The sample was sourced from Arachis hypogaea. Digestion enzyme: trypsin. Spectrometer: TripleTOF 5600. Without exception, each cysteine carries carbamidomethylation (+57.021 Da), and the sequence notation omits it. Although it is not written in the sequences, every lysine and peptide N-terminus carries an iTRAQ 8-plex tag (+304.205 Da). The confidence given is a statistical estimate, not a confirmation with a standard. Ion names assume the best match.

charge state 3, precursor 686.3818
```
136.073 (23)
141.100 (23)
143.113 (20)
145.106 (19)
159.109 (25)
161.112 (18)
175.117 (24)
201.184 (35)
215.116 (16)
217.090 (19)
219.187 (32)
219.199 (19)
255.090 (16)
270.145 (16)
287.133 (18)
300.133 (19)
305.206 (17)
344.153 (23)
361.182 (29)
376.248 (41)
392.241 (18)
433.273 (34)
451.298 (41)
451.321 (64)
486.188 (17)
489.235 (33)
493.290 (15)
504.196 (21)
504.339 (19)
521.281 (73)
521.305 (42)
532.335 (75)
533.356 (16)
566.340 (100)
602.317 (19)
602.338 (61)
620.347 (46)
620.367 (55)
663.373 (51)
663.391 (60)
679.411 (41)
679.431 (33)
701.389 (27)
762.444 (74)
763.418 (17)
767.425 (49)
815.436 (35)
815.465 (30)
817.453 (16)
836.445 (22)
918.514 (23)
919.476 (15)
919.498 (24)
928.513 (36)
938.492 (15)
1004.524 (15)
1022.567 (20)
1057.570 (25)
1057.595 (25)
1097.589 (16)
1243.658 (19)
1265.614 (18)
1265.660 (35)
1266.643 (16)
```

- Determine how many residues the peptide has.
  It contains 14 residues.

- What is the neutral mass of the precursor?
  Subtract 1.00728 from the m/z and multiply the result by 3: 2056.124 Da.

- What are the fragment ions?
  y1 +K	451.321
y2 +D	566.340
y3 +I	679.431
y6 +DDL	1022.567
y11++	763.418
b1 +A	376.248
b2 +G	433.273
b3 +V	532.335
b4 +M	663.373
b5 +V	762.444
b10	1265.614
b7-H2O	918.514
a3	504.339

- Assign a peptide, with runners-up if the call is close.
  AGVMVSSVDDLIDK
Estimated confidence: almost certain
Looks chimeric with: SEVFSTAADGQTSVEINVLQGER/4 at m/z 686.10, with y1 175.117, y3 361.182, b2 521.281, y6 701.389, b4 767.425, y7 815.436, y8 928.513, y11 1243.658